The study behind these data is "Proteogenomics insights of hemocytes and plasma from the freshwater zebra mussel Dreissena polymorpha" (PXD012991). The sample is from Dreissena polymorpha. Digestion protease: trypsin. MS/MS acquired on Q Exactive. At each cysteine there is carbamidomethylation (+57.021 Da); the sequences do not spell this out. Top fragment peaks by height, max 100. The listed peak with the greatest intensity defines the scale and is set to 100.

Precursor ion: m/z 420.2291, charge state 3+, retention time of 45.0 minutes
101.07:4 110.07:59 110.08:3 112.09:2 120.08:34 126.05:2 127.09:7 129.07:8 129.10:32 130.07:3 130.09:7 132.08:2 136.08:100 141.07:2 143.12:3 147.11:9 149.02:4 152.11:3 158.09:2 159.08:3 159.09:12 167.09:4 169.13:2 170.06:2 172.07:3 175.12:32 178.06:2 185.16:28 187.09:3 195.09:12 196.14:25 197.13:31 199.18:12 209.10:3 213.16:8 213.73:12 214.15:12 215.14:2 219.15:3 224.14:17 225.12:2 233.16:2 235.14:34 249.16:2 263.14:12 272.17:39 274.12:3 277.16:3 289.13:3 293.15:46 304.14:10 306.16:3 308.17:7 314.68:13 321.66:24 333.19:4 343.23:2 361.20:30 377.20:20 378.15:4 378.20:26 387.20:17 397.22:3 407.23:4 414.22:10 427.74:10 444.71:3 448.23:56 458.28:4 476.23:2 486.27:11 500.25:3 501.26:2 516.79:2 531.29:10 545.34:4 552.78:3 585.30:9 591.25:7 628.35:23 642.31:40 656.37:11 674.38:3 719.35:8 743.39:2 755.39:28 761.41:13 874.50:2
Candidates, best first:
#1 QLYVLGHAAMR, probability 0.99
Molecular formula: C56H91N17O14S | Intensity explained: 60% | Cleavages seen: 8 of 10 | Taxon: Dreissena polymorpha | Precursor neutral mass: 1257.665 Da | Stretches of unproven order: Q1-Y3
Ions assigned: 136.08: imm Y | 110.07: imm H | 448.23: y4 | 293.15: y5 2+ | 642.31: y6 | 235.14: internal YV-CO | 175.12: y1 | 185.16: internal VL-CO | 755.39: y7 | 378.20: y7 2+ | 321.66: y6 2+ | 377.20: y3 | 387.20: b3-H2O | 224.14: b2-H2O | 214.15: a2 | 263.14: internal YV | 195.09: internal GH | 486.27: b4-H2O | 656.37: b6-H2O | 414.22: precursor-H2O 3+ | 427.74: y8 2+ | 585.30: y5 | 213.16: internal VL | 308.17: internal LGH | 167.09: internal GH-CO | 101.07: a1 | 289.13: y2-NH3 | 397.22: b7-H2O 2+ | 277.16: internal LY | 306.16: y2 | 674.38: b6 | 209.10: internal HA | 158.09: y1-NH3 | 112.09: imm R-NH3 | 249.16: internal LY-CO | 225.12: b2-NH3